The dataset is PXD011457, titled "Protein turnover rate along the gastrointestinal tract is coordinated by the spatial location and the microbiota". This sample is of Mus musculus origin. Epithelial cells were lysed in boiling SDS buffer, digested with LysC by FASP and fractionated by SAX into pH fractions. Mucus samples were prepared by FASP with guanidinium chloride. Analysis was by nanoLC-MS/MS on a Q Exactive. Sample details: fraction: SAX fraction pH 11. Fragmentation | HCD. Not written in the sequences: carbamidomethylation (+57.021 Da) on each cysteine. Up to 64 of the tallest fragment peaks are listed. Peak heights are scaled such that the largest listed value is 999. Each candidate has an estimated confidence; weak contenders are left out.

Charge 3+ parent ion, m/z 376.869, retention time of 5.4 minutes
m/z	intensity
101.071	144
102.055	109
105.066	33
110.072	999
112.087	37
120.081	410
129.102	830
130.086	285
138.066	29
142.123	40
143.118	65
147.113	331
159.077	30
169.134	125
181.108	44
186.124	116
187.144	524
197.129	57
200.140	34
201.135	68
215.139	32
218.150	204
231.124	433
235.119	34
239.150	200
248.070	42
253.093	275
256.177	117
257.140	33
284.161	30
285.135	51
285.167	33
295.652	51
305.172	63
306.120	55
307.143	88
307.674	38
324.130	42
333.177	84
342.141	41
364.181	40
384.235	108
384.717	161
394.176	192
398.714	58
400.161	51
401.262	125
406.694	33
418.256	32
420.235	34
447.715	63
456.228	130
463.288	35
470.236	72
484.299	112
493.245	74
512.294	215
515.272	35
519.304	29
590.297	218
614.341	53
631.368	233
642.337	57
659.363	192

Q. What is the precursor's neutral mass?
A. By the relation M = (m/z − 1.00728) × 3, M is 1127.585 Da.

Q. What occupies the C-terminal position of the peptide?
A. Lysine, symbol K.

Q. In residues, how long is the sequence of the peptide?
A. Its length is 9 residues.

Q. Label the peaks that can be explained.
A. 101.071 (Q immonium); 110.072 (H immonium); 112.087 (R-NH3 immonium); 120.081 (b2-NH3++); 129.102 (y1-H2O); 130.086 (y1-NH3); 147.113 (y1); 200.140 (y2-H2O); 218.150 (y2); 239.150 (b2-NH3); 253.093 (internal HD); 256.177 (b2); 257.140 (internal FH-CO); 285.135 (internal FH); 285.167 (internal RQ); 324.130 (internal HDA); 333.177 (y3); 364.181 (y6-H2O++); 384.235 (b3); 398.714 (b6++); 400.161 (internal FHD); 447.715 (b7-NH3++); 456.228 (b7++); 470.236 (y4); 484.299 (a4); 512.294 (b4); 631.368 (a5); 642.337 (b5-NH3); 659.363 (b5)

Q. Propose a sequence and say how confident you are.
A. VRQQFHDAK (firm, 99%)

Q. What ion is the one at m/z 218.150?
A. The peak at m/z 218.150 is y2: the last 2 residues (AK), charge 1+.